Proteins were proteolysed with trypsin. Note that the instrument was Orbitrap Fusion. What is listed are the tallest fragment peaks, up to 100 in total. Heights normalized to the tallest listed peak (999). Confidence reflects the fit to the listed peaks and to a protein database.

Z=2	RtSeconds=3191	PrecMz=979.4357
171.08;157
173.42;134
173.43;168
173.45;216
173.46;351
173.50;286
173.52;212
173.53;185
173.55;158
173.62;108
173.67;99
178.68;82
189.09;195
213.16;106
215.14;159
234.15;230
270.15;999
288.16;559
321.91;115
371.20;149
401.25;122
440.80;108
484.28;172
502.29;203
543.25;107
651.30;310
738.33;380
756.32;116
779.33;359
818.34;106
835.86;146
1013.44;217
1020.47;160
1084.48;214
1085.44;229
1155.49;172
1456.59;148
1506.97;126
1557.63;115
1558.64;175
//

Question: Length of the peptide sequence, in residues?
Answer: The peptide is 19 residues long.

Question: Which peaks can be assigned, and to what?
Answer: {"y2": 234.15, "y6": 651.30, "y7": 738.33, "y9": 1013.44, "y10": 1084.48, "y11": 1155.49, "y14": 1456.59, "y15": 1557.63, "y15^2": 779.33, "y16^2": 835.86, "b2": 189.09, "b3": 288.16, "b4": 401.25, "b5": 502.29, "y10-64": 1020.47, "b2-18": 171.08, "b3-18": 270.15, "b5-18": 484.28, "internal-VL": 213.16, "internal-LT": 215.14}

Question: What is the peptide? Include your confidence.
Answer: STVLTN[Deamidated]GEAAM[Oxidation]QSSNSESK (prob. 0.95)

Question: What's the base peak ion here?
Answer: mz=270.15; ion=b3-18; description=the first 3 residues (STV), charge 1+ after loss of water

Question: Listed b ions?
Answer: b2, b3, b4 and b5.

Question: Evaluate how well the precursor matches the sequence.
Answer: The calculated m/z is 979.4364, so the error is -0.7 ppm.